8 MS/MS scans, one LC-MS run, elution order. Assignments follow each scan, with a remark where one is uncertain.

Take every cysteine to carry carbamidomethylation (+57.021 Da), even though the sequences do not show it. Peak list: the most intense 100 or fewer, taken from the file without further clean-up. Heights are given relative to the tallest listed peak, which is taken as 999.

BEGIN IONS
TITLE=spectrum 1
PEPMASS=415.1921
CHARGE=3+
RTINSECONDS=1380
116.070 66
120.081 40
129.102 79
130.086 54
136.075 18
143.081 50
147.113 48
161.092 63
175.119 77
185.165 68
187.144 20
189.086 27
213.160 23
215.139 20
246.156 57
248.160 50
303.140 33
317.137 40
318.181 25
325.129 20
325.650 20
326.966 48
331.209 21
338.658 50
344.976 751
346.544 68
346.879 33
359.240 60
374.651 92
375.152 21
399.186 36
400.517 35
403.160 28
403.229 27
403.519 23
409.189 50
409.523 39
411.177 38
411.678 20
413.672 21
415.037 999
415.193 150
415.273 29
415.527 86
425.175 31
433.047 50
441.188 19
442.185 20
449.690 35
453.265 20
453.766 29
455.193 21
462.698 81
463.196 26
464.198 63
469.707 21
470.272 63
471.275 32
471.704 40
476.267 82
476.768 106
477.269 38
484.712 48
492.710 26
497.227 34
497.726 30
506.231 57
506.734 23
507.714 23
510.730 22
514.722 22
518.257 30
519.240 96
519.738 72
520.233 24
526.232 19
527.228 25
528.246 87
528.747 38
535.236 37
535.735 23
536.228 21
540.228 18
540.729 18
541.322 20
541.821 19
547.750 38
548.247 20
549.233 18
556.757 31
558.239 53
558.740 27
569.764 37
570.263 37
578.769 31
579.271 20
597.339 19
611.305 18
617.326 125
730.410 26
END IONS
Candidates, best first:
1) SFGSTCQLSEK, 85%
2) none of these, 15%
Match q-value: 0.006
Measured neutral mass: 1242.554 Da
Order not fixed by the main ion series: F2-Q7, L8-E10
Peak labels:
- y1, 147.113
- y4, 476.267
- y10^2+, 578.769
- y1-H2O, 129.102
- y1-NH3, 130.086
- y10-H2O^2+, 569.764
- parent-H2O^3+, 409.189
- parent^3+, 415.193
- imm F, 120.081
- parent-H2O^3+ 13C, 409.523
- parent^3+ 13C, 415.527
- y4 13C, 477.269
- y10-H2O^2+ 13C, 570.263
- y10^2+ 13C, 579.271

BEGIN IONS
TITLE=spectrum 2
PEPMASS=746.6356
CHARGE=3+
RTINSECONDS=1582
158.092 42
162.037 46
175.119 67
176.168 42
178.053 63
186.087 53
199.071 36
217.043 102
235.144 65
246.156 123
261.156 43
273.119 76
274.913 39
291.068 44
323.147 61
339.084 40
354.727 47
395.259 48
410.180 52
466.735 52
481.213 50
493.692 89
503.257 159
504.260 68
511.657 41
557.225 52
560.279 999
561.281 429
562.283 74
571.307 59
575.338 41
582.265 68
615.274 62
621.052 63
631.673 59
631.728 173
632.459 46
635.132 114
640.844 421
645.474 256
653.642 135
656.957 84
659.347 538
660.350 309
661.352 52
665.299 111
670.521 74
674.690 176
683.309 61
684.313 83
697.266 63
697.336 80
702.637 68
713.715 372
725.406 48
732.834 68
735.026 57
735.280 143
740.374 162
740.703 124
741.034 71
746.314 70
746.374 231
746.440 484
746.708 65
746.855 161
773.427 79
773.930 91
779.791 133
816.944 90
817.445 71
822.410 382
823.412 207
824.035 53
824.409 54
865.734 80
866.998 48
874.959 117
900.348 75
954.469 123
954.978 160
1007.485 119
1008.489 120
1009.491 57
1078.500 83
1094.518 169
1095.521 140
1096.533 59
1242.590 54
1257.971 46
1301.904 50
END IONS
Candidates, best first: no peptide assigned
Measured neutral mass: 2236.885 Da

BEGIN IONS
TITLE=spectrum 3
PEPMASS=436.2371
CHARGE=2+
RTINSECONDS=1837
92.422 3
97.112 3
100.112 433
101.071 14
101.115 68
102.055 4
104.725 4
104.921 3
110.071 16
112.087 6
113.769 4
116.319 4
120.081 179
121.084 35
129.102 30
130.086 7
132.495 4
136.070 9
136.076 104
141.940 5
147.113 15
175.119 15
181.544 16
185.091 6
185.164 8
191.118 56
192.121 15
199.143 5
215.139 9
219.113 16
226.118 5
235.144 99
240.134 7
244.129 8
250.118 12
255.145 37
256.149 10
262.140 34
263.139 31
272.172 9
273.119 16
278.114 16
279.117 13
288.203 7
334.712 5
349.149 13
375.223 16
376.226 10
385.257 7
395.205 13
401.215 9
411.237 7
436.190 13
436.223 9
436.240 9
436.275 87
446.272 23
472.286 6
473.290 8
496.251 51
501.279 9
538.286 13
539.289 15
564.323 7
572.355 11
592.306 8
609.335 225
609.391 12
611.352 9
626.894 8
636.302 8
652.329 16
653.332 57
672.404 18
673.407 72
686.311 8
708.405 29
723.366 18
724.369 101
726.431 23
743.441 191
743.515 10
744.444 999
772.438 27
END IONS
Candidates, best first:
1) YPPELPR, 90%
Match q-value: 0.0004
Measured neutral mass: 870.460 Da
Order not fixed by the main ion series: P3-E4
Peak labels:
- y1, 175.119
- y2, 272.172
- y3, 385.257
- y5, 611.352
- y6, 708.405
- y2-NH3, 255.145
- parent^2+, 436.240
- imm E, 102.055
- imm R-NH3, 112.087
- imm Y, 136.076
- y2-NH3 13C, 256.149
Probable second peptide in the scan: FANYIDK (2+), giving y1 147.113, b2 219.113, y2 262.140, y3 375.223, y4 538.286, y5 652.329, y6 723.366

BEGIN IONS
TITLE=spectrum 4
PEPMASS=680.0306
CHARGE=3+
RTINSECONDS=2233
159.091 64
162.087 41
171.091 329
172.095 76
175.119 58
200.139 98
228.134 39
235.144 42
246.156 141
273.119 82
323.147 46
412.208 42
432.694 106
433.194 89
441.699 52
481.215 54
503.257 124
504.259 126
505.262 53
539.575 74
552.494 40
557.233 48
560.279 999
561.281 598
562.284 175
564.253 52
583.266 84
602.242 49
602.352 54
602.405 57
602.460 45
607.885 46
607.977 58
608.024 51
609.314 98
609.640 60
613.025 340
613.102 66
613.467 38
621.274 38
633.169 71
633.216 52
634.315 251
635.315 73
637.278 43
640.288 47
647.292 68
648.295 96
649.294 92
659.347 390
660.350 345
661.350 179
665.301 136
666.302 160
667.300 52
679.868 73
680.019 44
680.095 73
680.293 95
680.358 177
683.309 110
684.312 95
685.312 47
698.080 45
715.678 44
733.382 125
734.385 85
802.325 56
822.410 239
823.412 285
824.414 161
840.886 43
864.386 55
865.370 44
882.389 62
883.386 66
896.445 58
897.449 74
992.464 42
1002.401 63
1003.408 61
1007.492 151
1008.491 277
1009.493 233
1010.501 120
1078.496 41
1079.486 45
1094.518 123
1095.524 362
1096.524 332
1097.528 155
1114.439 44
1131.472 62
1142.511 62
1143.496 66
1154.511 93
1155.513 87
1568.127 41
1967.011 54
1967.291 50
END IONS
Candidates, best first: unidentified
Measured neutral mass: 2037.070 Da

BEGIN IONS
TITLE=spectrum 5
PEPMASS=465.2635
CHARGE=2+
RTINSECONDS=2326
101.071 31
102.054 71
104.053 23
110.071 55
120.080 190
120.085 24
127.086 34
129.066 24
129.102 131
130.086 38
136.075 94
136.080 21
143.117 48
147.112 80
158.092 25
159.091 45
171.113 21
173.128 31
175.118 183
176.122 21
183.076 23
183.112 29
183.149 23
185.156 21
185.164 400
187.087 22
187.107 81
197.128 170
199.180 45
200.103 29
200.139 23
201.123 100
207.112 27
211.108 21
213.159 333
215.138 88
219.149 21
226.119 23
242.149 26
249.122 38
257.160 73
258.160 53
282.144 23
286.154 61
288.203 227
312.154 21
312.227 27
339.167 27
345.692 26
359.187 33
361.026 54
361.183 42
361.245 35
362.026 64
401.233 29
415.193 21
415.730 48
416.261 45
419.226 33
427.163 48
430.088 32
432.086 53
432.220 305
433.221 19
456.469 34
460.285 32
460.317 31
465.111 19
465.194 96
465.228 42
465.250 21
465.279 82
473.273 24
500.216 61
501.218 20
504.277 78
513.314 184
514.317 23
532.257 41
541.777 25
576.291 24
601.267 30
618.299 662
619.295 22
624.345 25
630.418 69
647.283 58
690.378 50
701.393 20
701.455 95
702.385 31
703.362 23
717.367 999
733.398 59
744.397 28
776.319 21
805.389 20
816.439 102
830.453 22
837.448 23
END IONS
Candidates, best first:
1) LVVWAADR, 99%
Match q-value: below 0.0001
Measured neutral mass: 928.512 Da
Order not fixed by the main ion series: A6-D7
Peak labels:
- y1, 175.118
- y3, 361.183
- y4, 432.220
- y5, 618.299
- y6, 717.367
- y6^2+, 359.187
- y7, 816.439
- b2, 213.159
- b3, 312.227
- y1-NH3, 158.092
- y4-NH3, 415.193
- y5-NH3, 601.267
- a2, 185.164
- int VW-CO, 258.160
- int VW, 286.154
- imm W, 159.091
- y1 13C, 176.122
- y4 13C, 433.221

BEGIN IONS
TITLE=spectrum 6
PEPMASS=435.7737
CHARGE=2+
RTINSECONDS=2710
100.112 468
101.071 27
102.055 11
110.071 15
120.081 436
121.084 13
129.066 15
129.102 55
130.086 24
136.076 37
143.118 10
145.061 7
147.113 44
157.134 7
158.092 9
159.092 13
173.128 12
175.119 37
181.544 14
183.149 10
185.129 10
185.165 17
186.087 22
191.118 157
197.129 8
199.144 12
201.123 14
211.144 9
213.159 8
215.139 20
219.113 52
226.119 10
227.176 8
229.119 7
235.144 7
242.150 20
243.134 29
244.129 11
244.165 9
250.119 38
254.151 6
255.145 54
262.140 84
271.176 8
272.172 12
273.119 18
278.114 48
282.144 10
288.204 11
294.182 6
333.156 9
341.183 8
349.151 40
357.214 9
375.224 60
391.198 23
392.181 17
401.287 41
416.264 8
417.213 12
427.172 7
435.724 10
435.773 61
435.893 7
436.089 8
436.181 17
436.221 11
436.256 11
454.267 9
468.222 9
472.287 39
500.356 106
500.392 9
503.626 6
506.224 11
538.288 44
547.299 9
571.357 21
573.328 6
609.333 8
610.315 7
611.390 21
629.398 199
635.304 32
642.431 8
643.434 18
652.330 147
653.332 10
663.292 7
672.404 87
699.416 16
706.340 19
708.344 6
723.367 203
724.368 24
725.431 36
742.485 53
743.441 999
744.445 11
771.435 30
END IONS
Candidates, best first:
1) GAIEVLIR, 90%
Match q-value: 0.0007
Measured neutral mass: 869.533 Da
Order not fixed by the main ion series: G1-A2
Peak labels:
- y1, 175.119
- y2, 288.204
- y3, 401.287
- y4, 500.356
- y5, 629.398
- y6, 742.485
- b2, 129.066
- b3, 242.150
- y1-NH3, 158.092
- y2-NH3, 271.176
- y5-H2O, 611.390
- a2, 101.071
- parent^2+, 435.773
- imm E, 102.055
Probable second peptide in the scan: FANYIDK (2+), giving y1 147.113, b2 219.113, y2 262.140, b3 333.156, y3 375.224, y4 538.288, y5 652.330, y6 723.367

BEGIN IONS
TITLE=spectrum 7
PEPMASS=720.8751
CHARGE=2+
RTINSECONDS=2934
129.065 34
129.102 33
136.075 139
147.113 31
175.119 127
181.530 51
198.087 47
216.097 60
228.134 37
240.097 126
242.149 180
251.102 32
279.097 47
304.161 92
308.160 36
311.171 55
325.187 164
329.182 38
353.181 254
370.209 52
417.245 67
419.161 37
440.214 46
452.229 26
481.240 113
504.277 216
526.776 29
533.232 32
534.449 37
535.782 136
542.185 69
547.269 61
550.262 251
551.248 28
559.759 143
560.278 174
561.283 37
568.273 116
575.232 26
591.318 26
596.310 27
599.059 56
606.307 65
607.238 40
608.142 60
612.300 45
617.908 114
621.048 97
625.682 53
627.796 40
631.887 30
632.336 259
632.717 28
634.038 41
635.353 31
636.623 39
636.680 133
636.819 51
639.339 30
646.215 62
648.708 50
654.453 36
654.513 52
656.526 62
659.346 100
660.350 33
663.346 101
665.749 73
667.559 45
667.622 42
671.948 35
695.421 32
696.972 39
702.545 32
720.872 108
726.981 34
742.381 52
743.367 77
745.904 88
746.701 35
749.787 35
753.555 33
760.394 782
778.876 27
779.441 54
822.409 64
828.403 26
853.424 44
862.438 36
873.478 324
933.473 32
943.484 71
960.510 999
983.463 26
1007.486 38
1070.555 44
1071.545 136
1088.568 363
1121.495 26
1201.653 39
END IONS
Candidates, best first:
1) (-17.03)-QQIQSIQQSIER, 99%
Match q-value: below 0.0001
Measured neutral mass: 1439.736 Da
Order not fixed by the main ion series: Q1-Q2
Peak labels:
- y1, 175.119
- y2, 304.161
- y3, 417.245
- y4, 504.277
- y5, 632.336
- y6, 760.394
- y7, 873.478
- y8, 960.510
- y9, 1088.568
- y10, 1201.653
- b2, 240.097
- b3, 353.181
- b4, 481.240
- b5, 568.273
- y6-H2O, 742.381
- y6-NH3, 743.367
- y8-NH3, 943.484
- y9-H2O, 1070.555
- y9-NH3, 1071.545
- y9-H2O^2+, 535.782
- b5-H2O, 550.262
- b5-NH3, 551.248
- b6-H2O, 663.346
- b9-NH3, 1007.486
- a3, 325.187
- parent^2+, 720.872
- int QS-H2O, 198.087
- int QS, 216.097
- int QI, 242.149
- int IQS-H2O, 311.171
- int IQS, 329.182
- int QIQ, 370.209

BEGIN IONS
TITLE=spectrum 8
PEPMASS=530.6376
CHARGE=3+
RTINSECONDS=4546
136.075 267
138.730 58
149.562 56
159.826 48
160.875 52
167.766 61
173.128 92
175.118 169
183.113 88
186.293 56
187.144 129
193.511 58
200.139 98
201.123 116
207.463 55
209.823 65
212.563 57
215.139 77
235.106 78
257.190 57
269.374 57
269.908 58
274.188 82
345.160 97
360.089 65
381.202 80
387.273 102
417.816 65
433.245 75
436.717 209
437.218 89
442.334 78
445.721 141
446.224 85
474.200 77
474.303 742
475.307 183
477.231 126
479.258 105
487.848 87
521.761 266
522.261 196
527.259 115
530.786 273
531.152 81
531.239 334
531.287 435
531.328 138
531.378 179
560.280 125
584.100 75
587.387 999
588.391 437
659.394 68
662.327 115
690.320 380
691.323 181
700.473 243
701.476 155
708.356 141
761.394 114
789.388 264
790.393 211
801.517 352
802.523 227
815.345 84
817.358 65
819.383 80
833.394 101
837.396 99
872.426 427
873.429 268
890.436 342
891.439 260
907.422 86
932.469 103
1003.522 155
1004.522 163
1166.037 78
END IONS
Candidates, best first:
1) SDRPAYVTILSLVR, 99%
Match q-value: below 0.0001
Measured neutral mass: 1588.891 Da
Order not fixed by the main ion series: S1-A5
Peak labels:
- y1, 175.118
- y2, 274.188
- y3, 387.273
- y4, 474.303
- y5, 587.387
- y6, 700.473
- y7, 801.517
- b5, 527.259
- b6, 690.320
- b7, 789.388
- b8, 890.436
- b8^2+, 445.721
- b9, 1003.522
- b8-H2O, 872.426
- b8-H2O^2+, 436.717
- a6, 662.327
- a7, 761.394
- int VT-CO, 173.128
- int VT-H2O, 183.113
- int TI-CO, 187.144
- int VT, 201.123
- int TI, 215.139
- int AY, 235.106
- imm Y, 136.075
- b8-H2O^2+ 13C, 437.218
- b8^2+ 13C, 446.224
- y4 13C, 475.307
- y5 13C, 588.391
- b6 13C, 691.323
- y6 13C, 701.476
- b7 13C, 790.393
- y7 13C, 802.523
- b8-H2O 13C, 873.429
- b8 13C, 891.439
- b9 13C, 1004.522

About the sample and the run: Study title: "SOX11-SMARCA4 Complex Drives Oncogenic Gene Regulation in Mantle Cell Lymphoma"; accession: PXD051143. Species of origin: Homo sapiens. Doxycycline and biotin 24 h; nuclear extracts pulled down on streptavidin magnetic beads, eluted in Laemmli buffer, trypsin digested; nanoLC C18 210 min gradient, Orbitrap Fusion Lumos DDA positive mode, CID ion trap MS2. Recorded for this sample: strain: JVM2; material: nuclear protein extract; genotype: BioID2 only (control); treatment: doxycycline 0.1 ug/mL and biotin 50 uM; time: 24 h; extract: streptavidin pull-down of biotinylated proteins. The enzyme used for digestion was trypsin. How were the spectra acquired? On Orbitrap Fusion Lumos, using HCD.